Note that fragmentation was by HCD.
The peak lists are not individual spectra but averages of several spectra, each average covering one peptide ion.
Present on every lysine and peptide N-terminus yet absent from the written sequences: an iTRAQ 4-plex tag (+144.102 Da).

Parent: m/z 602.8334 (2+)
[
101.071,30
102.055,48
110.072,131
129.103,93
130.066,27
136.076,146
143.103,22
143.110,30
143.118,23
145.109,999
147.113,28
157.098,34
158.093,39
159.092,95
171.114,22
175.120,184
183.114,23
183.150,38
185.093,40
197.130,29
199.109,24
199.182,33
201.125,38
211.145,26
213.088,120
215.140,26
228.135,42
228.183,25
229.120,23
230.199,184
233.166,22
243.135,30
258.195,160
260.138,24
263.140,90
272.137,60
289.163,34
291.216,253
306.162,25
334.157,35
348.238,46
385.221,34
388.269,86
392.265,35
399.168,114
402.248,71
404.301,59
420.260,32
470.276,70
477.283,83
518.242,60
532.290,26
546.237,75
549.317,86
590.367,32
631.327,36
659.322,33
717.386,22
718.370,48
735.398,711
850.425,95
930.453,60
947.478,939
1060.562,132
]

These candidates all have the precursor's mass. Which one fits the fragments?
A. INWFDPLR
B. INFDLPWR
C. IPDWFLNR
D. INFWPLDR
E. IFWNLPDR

Choice C (IPDWFLNR).

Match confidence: 99%
What each peak is: 145.109 -> cleaved tag; 158.093 -> y1-NH3; 159.092 -> W immonium; 175.120 -> y1; 185.093 -> PD-CO internal; 213.088 -> PD internal; 228.135 -> LN internal; 230.199 -> a1; 258.195 -> b1; 272.137 -> y2-NH3; 289.163 -> y2; 306.162 -> WF-CO internal; 334.157 -> WF internal; 385.221 -> y3-NH3; 399.168 -> PDW internal; 402.248 -> y3; 470.276 -> b3; 532.290 -> y4-NH3; 546.237 -> PDWF internal; 549.317 -> y4; 659.322 -> PDWFL internal; 718.370 -> y5-NH3; 735.398 -> y5; 850.425 -> y6; 930.453 -> y7-NH3; 947.478 -> y7